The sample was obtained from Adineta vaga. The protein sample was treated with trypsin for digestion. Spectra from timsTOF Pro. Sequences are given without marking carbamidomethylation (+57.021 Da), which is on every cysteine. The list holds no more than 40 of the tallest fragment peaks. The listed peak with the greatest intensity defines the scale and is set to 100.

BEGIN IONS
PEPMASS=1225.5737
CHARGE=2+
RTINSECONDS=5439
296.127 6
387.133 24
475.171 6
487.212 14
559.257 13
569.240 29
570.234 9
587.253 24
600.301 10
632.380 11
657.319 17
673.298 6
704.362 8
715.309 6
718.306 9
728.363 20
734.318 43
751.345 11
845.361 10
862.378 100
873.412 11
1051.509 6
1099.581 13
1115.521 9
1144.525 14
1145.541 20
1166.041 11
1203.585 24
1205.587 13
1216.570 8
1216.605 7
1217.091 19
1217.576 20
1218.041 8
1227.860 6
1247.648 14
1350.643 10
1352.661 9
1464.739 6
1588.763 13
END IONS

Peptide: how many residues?
22 residues long.

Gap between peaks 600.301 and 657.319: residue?
Here the gap is 57.018, a match for glycine (G) with its residue mass of 57.021.

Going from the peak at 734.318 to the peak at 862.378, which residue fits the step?
The spacing comes out at 128.060. That corresponds to glutamine (Q), residue mass 128.059.

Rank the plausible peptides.
CPESLFQPSFLGMEVAGIHETT (99%)

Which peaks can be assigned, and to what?
| m/z | ion |
|---|---|
| 387.133 | b(3) |
| 487.212 | y(4) |
| 559.257 | a(5) |
| 569.240 | b(5)-H2O |
| 587.253 | b(5) |
| 600.301 | y(5) |
| 657.319 | y(6) |
| 728.363 | y(7) |
| 734.318 | b(6) |
| 845.361 | b(7)-NH3 |
| 862.378 | b(7) |
| 1115.521 | b(20) 2+ |
| 1144.525 | y(11) |
| 1145.541 | y(21) 2+ |
| 1166.041 | b(21) 2+ |
| 1216.570 | precursor-H2O 2+ |
| 1588.763 | y(15) |

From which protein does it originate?
NAD(P)(+)--arginine ADP-ribosyltransferase (XAT740_LOCUS30237, A0A815FLP6, Adineta ricciae), residues 25 to 46 (shared; other genes: 12).

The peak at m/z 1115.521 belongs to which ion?
m/z 1115.521, ion b(20) 2+, the first 20 residues (CPESLFQPSFLGMEVAGIHE), charge 2+.